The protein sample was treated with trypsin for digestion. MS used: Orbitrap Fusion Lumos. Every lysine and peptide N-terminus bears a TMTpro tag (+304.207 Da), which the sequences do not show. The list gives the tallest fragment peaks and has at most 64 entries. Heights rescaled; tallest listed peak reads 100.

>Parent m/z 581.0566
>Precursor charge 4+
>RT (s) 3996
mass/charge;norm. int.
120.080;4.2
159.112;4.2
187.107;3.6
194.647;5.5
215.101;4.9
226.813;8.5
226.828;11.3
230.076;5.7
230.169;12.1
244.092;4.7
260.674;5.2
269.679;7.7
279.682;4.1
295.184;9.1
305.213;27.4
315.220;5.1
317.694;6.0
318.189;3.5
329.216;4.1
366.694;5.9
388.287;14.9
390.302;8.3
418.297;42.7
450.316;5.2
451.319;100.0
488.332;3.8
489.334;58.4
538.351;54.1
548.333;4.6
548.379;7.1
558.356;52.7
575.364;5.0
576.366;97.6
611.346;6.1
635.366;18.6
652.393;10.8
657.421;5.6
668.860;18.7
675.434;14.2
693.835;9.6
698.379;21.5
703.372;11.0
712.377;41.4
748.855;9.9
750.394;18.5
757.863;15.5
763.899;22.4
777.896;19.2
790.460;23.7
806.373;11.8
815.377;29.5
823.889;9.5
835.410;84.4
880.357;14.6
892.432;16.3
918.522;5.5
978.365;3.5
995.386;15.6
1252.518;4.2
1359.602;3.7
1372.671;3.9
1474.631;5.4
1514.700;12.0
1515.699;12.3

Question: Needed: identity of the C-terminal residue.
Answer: It is lysine (K).

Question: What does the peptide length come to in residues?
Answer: The peptide is 15 residues long.

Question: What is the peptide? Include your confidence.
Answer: LASVDQFRDSMDNSK
Estimated probability: 95%

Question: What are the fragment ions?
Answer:
120.080,F immonium
159.112,internal SV-CO
187.107,internal SV
215.101,internal VD
230.076,internal DN
244.092,internal DQ
260.674,y2-H2O²⁺
269.679,y2²⁺
305.213,cleaved tag
317.694,y3-H2O²⁺
318.189,y3-NH3²⁺
390.302,a1
418.297,b1
451.319,y1
489.334,b2
538.351,y2
558.356,b3-H2O
576.366,b3
611.346,b8²⁺
635.366,y3-NH3
652.393,y3
657.421,b4-H2O
668.860,b9²⁺
675.434,b4
693.835,y9-NH3²⁺
703.372,b10-H2O²⁺
712.377,b10²⁺
750.394,y4-NH3
757.863,y10-NH3²⁺
777.896,b11²⁺
790.460,b5
815.377,y11-NH3²⁺
823.889,y11²⁺
835.410,b12²⁺
892.432,b13²⁺
918.522,b6

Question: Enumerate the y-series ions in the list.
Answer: y1, y2, y3 and y11.

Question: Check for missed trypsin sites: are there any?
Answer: Count: 1. Location: after R8.